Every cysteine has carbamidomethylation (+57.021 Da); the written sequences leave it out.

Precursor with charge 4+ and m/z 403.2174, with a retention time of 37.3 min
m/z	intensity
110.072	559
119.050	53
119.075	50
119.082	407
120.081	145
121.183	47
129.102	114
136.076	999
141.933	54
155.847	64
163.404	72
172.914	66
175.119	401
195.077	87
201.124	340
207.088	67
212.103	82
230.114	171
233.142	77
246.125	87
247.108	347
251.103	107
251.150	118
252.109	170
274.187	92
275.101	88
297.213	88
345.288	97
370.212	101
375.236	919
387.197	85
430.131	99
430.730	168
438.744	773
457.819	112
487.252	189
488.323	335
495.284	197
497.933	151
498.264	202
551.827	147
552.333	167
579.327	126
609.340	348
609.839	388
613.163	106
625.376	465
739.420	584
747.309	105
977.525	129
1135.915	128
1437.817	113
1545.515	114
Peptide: TQYDLLHNHLTVR, 0.99
Modified residues: none
Elemental formula: C71H112N22O21
Calculated mass: 1608.8372 Da
Mass error: +2.0 ppm
Backbone bonds with an ion: 11 of 12
Order not fixed by the main ion series: T1-Q2
Peak assignments: imm H = 110.072, imm Y = 136.076, y1 = 175.119, internal-TV = 201.124, b2-H2O = 212.103, b2 = 230.114, internal-LH = 251.150, internal-HN = 252.109, y2 = 274.187, y6^2 = 370.212, y3 = 375.236, y7^2 = 438.744, y4 = 488.323, y8^2 = 495.284, y9^2 = 551.827, y9^2 M+1 = 552.333, y10^2 = 609.340, y10^2 M+1 = 609.839, y5 = 625.376, y6 = 739.420

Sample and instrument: The sample derives from Homo sapiens. How were the ions fragmented? By HCD.